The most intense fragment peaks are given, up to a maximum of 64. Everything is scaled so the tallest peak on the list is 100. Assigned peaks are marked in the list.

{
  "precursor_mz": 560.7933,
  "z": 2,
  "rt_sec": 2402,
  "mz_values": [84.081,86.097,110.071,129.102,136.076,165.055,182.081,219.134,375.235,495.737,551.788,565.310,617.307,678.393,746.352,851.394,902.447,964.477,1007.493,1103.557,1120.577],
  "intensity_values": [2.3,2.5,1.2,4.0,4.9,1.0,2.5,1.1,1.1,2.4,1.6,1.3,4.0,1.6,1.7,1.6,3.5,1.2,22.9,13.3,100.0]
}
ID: no peptide assigned
Neutral mass: 1119.572 Da

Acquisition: Organism: Homo sapiens. Sample conditions: extract: MHC class I immunoprecipitated peptides. No protease step here; the peptides were measured undigested. Recorded on orbitrap.